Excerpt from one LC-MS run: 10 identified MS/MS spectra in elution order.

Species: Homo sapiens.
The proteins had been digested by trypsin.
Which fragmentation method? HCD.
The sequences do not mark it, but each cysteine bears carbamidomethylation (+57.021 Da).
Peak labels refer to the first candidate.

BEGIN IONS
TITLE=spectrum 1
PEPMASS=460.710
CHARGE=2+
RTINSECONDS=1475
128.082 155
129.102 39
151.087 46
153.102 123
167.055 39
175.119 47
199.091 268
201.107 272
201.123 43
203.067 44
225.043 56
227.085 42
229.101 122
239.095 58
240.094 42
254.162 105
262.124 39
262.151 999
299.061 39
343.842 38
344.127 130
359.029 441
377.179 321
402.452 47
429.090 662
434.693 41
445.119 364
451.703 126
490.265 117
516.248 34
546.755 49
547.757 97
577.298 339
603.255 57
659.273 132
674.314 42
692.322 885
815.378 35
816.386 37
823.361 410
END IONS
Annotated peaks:
175.119	y1 +R
262.151	y2 +S
377.179	y3 +D
490.265	y4 +L
577.298	y5 +S
692.322	y6 +D
823.361	y7 +M
229.101	b2 +PM
344.127	b3 +D
659.273	b6 +SLD
674.314	y6-H2O
201.107	a2
451.703	parent-H2O++
201.123	SL internal
203.067	DS internal
Assignment: PMDSLDSR (99%)
Taxon: Homo sapiens

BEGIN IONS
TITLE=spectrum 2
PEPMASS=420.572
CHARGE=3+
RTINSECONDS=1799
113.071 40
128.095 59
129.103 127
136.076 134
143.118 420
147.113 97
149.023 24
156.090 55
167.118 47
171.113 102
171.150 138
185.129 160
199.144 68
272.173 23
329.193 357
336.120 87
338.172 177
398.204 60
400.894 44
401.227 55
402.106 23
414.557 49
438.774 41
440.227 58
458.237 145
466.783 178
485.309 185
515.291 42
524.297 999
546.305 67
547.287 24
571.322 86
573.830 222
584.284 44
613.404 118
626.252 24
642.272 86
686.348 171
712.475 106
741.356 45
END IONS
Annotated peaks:
147.113	y1 +K
485.309	y4 +PQI
613.404	y5 +K
712.475	y6 +V
466.783	y8++ +GY
524.297	y9++ +D
573.830	y10++ +V
129.103	y1-H2O
515.291	y9-H2O++
185.129	a2
336.120	DGY internal
136.076	immonium Y
Assignment: [+42.0106]-AVDGYVKPQIK (99%)

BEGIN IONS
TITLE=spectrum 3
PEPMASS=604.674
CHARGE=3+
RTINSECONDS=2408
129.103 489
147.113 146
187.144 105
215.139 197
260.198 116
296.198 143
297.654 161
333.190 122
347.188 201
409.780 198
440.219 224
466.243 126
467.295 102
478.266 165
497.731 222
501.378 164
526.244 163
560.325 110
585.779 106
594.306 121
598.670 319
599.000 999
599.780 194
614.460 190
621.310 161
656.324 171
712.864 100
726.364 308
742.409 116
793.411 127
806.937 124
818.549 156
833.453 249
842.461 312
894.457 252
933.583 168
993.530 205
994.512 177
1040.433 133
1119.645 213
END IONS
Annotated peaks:
147.113	y1 +K
260.198	y2 +I
501.378	y4 +LK
614.460	y5 +L
818.549	y7 +GF
409.780	y7++
933.583	y8 +D
467.295	y8++
1119.645	y10 +GE
560.325	y10++
742.409	y13++ +HQV
806.937	y14++ +E
842.461	y15++ +A
466.243	b4
594.306	b5 +Q
297.654	b5++
347.188	b6++ +V
440.219	b8++ +GE
497.731	b9++ +D
526.244	b10++ +G
599.780	b11++ +F
656.324	b12++ +L
712.864	b13++ +L
833.453	b15++ +KI
129.103	y1-H2O
598.670	parent-H2O+++
599.000	parent-NH3+++
Assignment: KAEHQVGEDGFLLKIK (99%)

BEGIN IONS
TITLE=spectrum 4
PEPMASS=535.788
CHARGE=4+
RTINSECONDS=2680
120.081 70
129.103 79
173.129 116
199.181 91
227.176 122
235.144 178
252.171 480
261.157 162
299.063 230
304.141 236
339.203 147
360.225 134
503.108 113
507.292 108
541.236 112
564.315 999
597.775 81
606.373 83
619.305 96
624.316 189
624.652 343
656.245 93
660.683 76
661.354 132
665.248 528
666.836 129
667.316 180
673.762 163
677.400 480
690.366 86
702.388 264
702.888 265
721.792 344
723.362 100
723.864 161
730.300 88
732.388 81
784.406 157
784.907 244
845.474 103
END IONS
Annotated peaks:
261.157	y2 +NK
360.225	y3 +V
507.292	y4 +F
564.315	y5 +G
677.400	y6 +L
339.203	y6++
784.406	y14++
129.103	y1-H2O
667.316	b11-NH3++
723.362	b12-H2O++
120.081	immonium F
723.864	b12-H2O++ isotope
784.907	y14++ isotope
Assignment: [+42.0106]-KHHKPHWNDGAILGFVNK (90%)
Taxon: Homo sapiens

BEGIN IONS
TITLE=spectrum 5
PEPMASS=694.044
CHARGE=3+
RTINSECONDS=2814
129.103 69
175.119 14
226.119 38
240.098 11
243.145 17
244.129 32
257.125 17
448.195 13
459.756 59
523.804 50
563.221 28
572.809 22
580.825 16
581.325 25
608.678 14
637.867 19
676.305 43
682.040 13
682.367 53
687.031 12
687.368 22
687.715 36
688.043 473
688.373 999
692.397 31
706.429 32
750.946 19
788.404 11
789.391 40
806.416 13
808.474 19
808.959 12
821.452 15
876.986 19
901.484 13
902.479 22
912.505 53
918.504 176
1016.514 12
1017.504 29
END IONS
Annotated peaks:
175.119	y1 +R
706.429	y6
821.452	y7 +D
918.504	y8 +P
459.756	y8++
523.804	y9++ +K
750.946	y13++
876.986	y15++ +HD
912.505	y16++ +A
257.125	b2 +QQ
806.416	b7
240.098	b2-NH3
448.195	b4-NH3
563.221	b5-NH3
676.305	b6-NH3
788.404	b7-H2O
789.391	b7-NH3
901.484	b8-H2O
902.479	b8-NH3
1016.514	b9-H2O
1017.504	b9-NH3
572.809	b10-H2O++
688.043	parent-H2O+++
688.373	parent-NH3+++
244.129	N[+0.9840]K internal
Assignment: QQAHDLLIN[+0.9840]KPDGTFLLR (99%)

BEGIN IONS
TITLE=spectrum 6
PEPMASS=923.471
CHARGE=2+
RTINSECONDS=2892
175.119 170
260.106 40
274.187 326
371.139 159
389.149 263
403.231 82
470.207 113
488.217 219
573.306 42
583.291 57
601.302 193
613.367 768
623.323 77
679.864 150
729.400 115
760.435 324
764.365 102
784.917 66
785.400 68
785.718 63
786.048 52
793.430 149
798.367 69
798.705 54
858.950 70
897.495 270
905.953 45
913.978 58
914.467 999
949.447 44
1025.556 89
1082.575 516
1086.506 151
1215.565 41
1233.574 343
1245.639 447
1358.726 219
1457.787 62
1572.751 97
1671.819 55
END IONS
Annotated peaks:
175.119	y1 +R
274.187	y2 +V
403.231	y3 +E
613.367	y5 +PI
760.435	y6 +F
897.495	y7 +H
1025.556	y8 +Q
1082.575	y9 +G
1245.639	y10 +Y
623.323	y10++
1358.726	y11 +L
679.864	y11++
1457.787	y12 +V
729.400	y12++
793.430	y13++ +Q
858.950	y14++ +M
389.149	b3 +Q[+0.9840]MQ
488.217	b4 +V
601.302	b5 +L
764.365	b6 +Y
949.447	b8 +GQ
1086.506	b9 +H
1233.574	b10 +F
1572.751	b13 +PIE
1671.819	b14 +V
784.917	y13-NH3++
371.139	b3-H2O
470.207	b4-H2O
583.291	b5-H2O
1215.565	b10-H2O
573.306	a5
914.467	parent-H2O++
260.106	MQ internal
Assignment: Q[+0.9840]MQVLYGQHFPIEVR (95%)
Taxon: Homo sapiens

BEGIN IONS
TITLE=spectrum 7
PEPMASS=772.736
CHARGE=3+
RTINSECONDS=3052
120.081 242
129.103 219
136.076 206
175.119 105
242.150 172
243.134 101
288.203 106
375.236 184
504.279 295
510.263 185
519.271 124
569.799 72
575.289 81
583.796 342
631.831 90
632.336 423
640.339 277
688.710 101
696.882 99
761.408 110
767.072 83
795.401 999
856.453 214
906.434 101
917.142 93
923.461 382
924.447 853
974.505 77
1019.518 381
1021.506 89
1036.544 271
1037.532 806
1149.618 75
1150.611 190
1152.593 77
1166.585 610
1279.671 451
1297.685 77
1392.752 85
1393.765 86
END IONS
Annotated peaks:
175.119	y1 +R
288.203	y2 +L
375.236	y3 +S
504.279	y4 +E
632.336	y5 +Q
795.401	y6 +Y
924.447	y7 +Q[+0.9840]
1037.532	y8 +I
519.271	y8++
1150.611	y9 +I
1297.685	y10 +F
856.453	b7
1019.518	b8 +Y
510.263	b8++
1166.585	b9 +F
583.796	b9++
1279.671	b10 +I
640.339	b10++
1392.752	b11 +I
696.882	b11++
761.408	b12++ +Q[+0.9840]
906.434	y7-H2O
575.289	b9-NH3++
631.831	b10-NH3++
242.150	LQ internal
243.134	IQ[+0.9840] internal
120.081	immonium F
136.076	immonium Y
1393.765	b11 isotope
Assignment: KLQQTQEYFIIQ[+0.9840]YQESLR (99%)

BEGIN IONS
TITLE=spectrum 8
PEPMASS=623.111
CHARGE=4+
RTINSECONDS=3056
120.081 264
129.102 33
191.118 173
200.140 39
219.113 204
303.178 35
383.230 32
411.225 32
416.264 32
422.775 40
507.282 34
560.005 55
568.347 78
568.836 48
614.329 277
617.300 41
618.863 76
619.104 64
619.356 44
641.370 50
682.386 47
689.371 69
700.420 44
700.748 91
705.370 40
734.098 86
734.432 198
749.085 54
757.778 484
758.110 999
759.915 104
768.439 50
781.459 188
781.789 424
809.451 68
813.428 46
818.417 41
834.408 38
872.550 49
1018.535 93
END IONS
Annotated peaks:
568.347	y5
682.386	y6 +N
813.428	y7 +M
759.915	y14++
809.451	y15++ +V
700.420	y19+++
734.098	y20+++ +T
757.778	y21+++ +A
781.459	y22+++ +A
219.113	b2 +FA
872.550	b8
641.370	b18+++
781.789	b22+++
129.102	y1-H2O
191.118	a2
618.863	parent-NH3++++
120.081	immonium F
700.748	y19+++ isotope
734.432	y20+++ isotope
758.110	y21+++ isotope
Assignment: FAATVRLLVGGKLNVHMNPPQVK (90%)

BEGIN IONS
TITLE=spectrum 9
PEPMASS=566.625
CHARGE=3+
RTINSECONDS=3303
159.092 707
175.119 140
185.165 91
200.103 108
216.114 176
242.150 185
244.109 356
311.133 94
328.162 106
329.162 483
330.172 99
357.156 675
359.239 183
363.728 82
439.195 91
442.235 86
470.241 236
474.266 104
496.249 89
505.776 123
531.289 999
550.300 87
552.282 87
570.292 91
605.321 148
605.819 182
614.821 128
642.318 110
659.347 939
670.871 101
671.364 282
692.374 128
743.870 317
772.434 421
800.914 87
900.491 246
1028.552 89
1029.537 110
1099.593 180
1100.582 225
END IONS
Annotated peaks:
175.119	y1 +R
359.239	y3 +AL
474.266	y4 +D
531.289	y5 +G
659.347	y6 +Q
330.172	y6++
772.434	y7 +L
900.491	y8 +Q
1028.552	y9 +Q
1099.593	y10 +A
550.300	y10++
670.871	y12++ +IQ
642.318	y6-NH3
442.235	y8-NH3++
505.776	y9-H2O++
605.321	y11-H2O++
605.819	y11-NH3++
200.103	QA internal
216.114	GW-CO internal
242.150	IQ internal
244.109	GW internal
328.162	QAQ internal
159.092	immonium W
Assignment: [+43.0058]-AGWIQAQQLQGDALR (90%)
Taxon: Homo sapiens

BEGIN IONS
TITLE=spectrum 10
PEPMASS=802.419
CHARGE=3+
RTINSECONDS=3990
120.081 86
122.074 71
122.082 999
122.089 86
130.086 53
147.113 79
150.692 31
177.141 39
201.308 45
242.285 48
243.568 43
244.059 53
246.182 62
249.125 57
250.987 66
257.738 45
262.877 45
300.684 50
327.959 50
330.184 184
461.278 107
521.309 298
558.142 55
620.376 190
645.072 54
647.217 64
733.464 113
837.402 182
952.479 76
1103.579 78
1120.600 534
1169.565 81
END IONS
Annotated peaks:
147.113	y1 +K
246.182	y2 +V
521.309	y4 +FQ
620.376	y5 +V
733.464	y6 +L
1120.600	y10
249.125	b2 +FT
461.278	b4 +VL
952.479	b8
130.086	y1-NH3
1103.579	y10-NH3
330.184	b3-H2O
120.081	immonium F
Assignment: FTVLFESQFSVGSNELVFQVK (90%)
Taxon: Homo sapiens